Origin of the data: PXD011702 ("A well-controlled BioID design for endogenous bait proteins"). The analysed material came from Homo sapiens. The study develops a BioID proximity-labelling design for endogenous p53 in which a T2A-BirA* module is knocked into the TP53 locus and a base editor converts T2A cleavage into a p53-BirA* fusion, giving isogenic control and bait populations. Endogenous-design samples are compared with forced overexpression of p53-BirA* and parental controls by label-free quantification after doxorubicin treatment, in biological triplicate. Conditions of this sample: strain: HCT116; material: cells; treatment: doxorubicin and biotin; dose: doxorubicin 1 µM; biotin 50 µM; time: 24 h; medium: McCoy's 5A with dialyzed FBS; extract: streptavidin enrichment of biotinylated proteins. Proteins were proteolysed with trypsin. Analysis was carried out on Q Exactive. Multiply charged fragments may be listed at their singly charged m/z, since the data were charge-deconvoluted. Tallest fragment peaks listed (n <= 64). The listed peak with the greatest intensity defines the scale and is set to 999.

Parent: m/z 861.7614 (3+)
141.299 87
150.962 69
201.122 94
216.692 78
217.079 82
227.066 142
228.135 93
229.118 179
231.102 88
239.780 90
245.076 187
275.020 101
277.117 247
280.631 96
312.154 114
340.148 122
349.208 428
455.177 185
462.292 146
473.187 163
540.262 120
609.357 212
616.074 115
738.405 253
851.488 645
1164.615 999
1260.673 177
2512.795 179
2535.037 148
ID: EDIDLFEVEDTIGQQLEFLTTK - fairly high
Elemental formula: C115H179N25O42
Calculated monoisotopic mass: 2582.2639 Da
Intensity explained: 76%
Bonds covered: 8 of 21
Protein match: Interferon-induced protein with tetratricopeptide repeats 5 (IFIT5, Q13325)
Location: 27-48
Stretches of unproven order: E1-D2, I3-D4, L5-I12, G13-Q15, T20-K22
Identified fragments: 201.12 (int DI-CO); 217.08 (a2+); 227.07 (b2-H2O+); 229.12 (int DI); 245.08 (b2+); 277.12 (int FE); 340.15 (b3-H2O+); 349.21 (y3+); 455.18 (b4-H2O+); 462.29 (y4+); 473.19 (b4+); 609.36 (y5+); 738.41 (y6+); 851.49 (y7+); 1164.62 (y10+); 1260.67 (y11-NH3+)